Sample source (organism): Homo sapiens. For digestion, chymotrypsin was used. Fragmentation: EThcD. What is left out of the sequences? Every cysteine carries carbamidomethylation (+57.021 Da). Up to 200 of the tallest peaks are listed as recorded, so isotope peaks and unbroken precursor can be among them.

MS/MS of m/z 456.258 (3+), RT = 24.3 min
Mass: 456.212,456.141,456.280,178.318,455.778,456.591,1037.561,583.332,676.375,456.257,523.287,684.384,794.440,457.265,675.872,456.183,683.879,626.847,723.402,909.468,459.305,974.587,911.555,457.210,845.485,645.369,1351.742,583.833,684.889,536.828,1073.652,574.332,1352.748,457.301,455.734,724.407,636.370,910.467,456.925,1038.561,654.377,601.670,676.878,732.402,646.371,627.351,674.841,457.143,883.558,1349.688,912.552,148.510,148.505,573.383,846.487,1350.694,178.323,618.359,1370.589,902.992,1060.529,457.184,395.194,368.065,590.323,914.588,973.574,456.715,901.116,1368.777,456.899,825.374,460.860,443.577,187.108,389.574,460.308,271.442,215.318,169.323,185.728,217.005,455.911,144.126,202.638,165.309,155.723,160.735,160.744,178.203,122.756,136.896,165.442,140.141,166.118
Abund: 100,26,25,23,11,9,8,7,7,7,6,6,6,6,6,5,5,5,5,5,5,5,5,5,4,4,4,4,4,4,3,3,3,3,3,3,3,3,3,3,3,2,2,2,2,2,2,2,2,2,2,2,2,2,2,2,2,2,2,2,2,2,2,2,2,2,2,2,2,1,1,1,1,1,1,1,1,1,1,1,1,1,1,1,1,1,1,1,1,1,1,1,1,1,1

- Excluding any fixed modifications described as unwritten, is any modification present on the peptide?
  No reportable modification.

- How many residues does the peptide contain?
  The peptide has 12 residues.

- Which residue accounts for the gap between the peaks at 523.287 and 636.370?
  The gap comes to 113.083. The residue that fits is leucine or isoleucine (L/I), residue mass 113.084.

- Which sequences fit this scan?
  1. DYVKISADKKSL [confident]

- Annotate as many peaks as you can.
  z4: 459.31
z5 +D: 574.33
z6 +A: 645.37
z7 +S: 732.40
z8 +I: 845.49
z9 +K: 973.57
z10^2+ +V: 536.83
z11^2+ +Y: 618.36
c3 +DYV: 395.19
c4 +K: 523.29
c5 +I: 636.37
c6 +S: 723.40
c7 +A: 794.44
c8 +D: 909.47
c9 +K: 1037.56
c10^2+ +K: 583.33
c11^2+ +S: 626.85
z8+1: 846.49
z9+1: 974.59
z10+1: 1073.65
p^3+: 456.26
p^2+: 683.88
p^3+ M+1: 456.59
p^3+ M+2: 456.93
z4 M+1: 460.31
c10^2+ M+1: 583.83
c11^2+ M+1: 627.35
z6 M+1: 646.37
p^2+ M+1: 684.38
p^2+ M+2: 684.89
c6 M+1: 724.41
c8 M+1: 910.47
c9 M+1: 1038.56

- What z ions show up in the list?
  z4, z5, z6, z7, z8, z9, z10 and z11.

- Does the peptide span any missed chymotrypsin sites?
  Uncut after Y2; total 1.